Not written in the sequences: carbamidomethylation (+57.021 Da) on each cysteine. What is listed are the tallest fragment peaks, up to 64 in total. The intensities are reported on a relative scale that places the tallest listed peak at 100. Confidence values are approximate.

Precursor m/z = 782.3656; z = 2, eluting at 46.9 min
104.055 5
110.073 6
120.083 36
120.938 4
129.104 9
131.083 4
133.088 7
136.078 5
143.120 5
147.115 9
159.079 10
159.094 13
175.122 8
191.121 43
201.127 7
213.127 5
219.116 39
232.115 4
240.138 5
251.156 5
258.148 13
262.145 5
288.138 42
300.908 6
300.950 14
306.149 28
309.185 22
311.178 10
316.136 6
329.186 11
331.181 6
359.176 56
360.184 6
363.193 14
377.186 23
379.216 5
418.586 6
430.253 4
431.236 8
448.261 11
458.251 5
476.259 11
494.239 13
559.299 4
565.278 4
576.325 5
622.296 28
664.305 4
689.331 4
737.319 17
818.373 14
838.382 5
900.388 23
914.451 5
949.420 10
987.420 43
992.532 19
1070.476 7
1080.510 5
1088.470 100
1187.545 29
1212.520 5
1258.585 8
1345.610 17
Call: AFSAVTSYDGAMTDK
Est. probability: 99%
Not ruled out: none in contention
Mass error: +15.6 ppm
Matched intensity: 74%
Bond coverage: 13 of 14
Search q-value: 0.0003
From protein: Universal stress protein (BTBSAS_10282, A0A1D2JZV5)
Organism: Brochothrix thermosphacta
Precursor neutral mass: 1562.717 Da
Identified fragments:
104.055 → imm M
120.083 → imm F
129.104 → y1-H2O
131.083 → internal SA-CO
136.078 → imm Y
147.115 → y1
159.079 → internal SA
191.121 → a2
201.127 → internal VT
219.116 → b2
240.138 → internal SAV-H2O
258.148 → internal SAV
262.145 → y2
288.138 → b3-H2O
306.149 → b3
359.176 → b4-H2O
363.193 → y3
377.186 → b4
448.261 → a5
458.251 → b5-H2O
476.259 → b5
494.239 → y4
559.299 → b6-H2O
565.278 → y5
622.296 → y6
664.305 → y13-H2O++
737.319 → y7
900.388 → y8
987.420 → y9
1088.470 → y10
1187.545 → y11
1258.585 → y12
1345.610 → y13

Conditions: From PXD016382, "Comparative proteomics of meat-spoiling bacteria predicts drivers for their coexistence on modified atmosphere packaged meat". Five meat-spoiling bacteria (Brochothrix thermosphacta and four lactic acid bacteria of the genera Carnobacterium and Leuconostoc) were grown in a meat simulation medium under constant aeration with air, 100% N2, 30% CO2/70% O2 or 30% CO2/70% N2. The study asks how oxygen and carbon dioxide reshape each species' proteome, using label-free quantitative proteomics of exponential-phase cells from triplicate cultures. Cells lysed in 8 M urea by bead beating, reduced (DTT), alkylated (chloroacetamide), trypsin digested, desalted; nanoLC C18 50 min gradient on Q Exactive HF-X, DDA, HCD, positive mode, label-free quantification. Sample conditions: material: bacterial cells; medium: meat simulation medium; time: exponential growth phase. Digested with trypsin. Instrument used: Q Exactive HF-X. Fragmentation used: HCD.